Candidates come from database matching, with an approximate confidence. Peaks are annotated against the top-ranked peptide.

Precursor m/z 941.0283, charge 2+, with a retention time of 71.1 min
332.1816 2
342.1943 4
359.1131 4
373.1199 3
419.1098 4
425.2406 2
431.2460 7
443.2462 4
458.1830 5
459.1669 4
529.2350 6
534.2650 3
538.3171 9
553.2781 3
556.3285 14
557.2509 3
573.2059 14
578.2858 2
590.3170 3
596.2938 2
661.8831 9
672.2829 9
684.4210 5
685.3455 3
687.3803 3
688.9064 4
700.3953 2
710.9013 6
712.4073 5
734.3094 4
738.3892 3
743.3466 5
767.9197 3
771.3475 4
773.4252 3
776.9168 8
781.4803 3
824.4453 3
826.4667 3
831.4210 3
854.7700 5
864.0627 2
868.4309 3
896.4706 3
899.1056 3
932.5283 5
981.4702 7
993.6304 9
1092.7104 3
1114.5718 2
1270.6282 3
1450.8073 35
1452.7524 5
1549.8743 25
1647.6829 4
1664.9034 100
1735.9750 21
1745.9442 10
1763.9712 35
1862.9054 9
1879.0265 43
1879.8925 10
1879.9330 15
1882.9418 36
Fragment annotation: 332.18 is y(3) +DVV | 431.25 is y(4) +V | 443.25 is b(4) | 556.33 is b(5) +L | 684.42 is b(6) +K | 781.48 is b(7) +P | 993.63 is b(9) +LV | 1092.71 is b(10) +V | 1450.81 is b(13) +NDE | 1549.87 is b(14) +V | 1664.90 is b(15) +D | 1763.97 is b(16) +V | 771.35 is y(7)-H2O | 710.90 is y(13)-H2O++ | 425.24 is b(4)-H2O | 538.32 is b(5)-H2O | 824.45 is b(15)-NH3++ | 1745.94 is b(16)-H2O | 1735.98 is a(16) | 932.53 is precursor-NH3++ | 458.18 is int VNDE | 459.17 is int DEVD
Suggested sequence: LVETLKPLVVNDEVDVV
Confidence: 99%
Also possible: none in contention
Molecular formula: C85H145N19O28; Calculated mass: 1880.0506 Da; Precursor mass error: -4.6 ppm; Cleavages seen: 10 of 16; Measured neutral mass: 1880.042 Da; Termini: one end was not made by the enzyme

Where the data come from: Proteolysis: trypsin.